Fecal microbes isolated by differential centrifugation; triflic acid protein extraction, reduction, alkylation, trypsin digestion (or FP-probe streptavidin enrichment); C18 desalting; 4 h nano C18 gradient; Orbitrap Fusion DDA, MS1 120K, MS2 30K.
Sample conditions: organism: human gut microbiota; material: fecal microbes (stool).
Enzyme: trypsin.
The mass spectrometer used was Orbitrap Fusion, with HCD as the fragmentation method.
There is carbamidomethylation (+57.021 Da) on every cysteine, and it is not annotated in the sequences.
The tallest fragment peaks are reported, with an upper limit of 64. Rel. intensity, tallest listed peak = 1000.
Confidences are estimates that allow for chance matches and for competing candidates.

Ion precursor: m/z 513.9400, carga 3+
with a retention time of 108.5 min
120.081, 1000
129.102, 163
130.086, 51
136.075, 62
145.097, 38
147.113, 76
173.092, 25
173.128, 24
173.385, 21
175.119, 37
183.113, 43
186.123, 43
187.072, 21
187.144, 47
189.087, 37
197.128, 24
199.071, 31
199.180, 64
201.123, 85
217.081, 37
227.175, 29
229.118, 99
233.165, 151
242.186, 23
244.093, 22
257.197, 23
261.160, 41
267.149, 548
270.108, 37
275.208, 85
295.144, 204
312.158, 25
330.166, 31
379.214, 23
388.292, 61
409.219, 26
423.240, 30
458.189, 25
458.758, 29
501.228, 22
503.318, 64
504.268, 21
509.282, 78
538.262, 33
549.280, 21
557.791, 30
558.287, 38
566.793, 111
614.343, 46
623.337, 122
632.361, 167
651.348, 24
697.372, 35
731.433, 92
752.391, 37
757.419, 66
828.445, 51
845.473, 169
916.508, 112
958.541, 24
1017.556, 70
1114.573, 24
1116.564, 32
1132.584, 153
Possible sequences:
#1 FFIDTANVEDIKK 0.99
PTMs: none; Elemental formula: C71H110N16O22; Mass error: +0.1 ppm; Backbone bonds with an ion: 11 of 12; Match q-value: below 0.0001; Precursor neutral mass: 1538.798 Da
Fragment assignments: y1 at 147.11 | y2 at 275.21 | y3 at 388.29 | y4 at 503.32 | y5 at 632.36 | y6 at 731.43 | y7 at 845.47 | y7++ at 423.24 | y8 at 916.51 | y8++ at 458.76 | y9 at 1017.56 | y9++ at 509.28 | y10 at 1132.58 | y10++ at 566.79 | y11++ at 623.34 | b2 at 295.14 | y1-H2O at 129.10 | y1-NH3 at 130.09 | y2-H2O at 257.20 | y7-NH3 at 828.45 | y10-H2O at 1114.57 | y10-H2O++ at 557.79 | y10-NH3++ at 558.29 | a2 at 267.15 | internal TA-CO at 145.10 | internal TA at 173.09 | internal DT-CO at 189.09 | internal DT-H2O at 199.07 | internal ID-CO at 201.12 | internal DT at 217.08 | internal ID at 229.12 | internal FI-CO at 233.17 | internal IK at 242.19 | internal FI at 261.16 | internal IDT-H2O at 312.16 | internal IDT at 330.17 | internal NVED at 458.19 | Imm-F at 120.08